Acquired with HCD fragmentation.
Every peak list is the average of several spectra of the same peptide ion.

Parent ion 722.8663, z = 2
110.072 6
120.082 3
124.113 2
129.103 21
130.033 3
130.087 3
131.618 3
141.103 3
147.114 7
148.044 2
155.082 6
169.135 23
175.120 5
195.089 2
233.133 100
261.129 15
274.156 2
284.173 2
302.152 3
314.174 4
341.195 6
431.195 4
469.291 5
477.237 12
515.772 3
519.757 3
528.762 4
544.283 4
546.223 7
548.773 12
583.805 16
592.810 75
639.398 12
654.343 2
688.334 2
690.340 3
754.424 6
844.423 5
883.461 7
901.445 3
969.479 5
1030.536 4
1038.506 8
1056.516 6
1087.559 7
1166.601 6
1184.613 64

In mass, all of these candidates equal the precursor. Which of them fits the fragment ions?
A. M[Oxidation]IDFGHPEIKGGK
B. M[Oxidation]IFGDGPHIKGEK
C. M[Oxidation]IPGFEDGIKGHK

Option: C; peptide: M[Oxidation]IPGFEDGIKGHK.

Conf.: high
Labelled peaks: immonium H (110.072), immonium F (120.082), y1-18 (129.103), y1-17 (130.087), y1 (147.114), internal-PG (155.082), internal-GH (195.089), a2 (233.133), b2 (261.129), y2 (284.173), internal-PGF (302.152), y3 (341.195), internal-PGFE (431.195), y4 (469.291), y9^2+ (515.772), y10^2+ (544.283), internal-PGFED (546.223), y11-18^2+ (583.805), y11^2+ (592.810), y6 (639.398), y7 (754.424), y8 (883.461), y9 (1030.536), y10 (1087.559), y11-18 (1166.601), y11 (1184.613)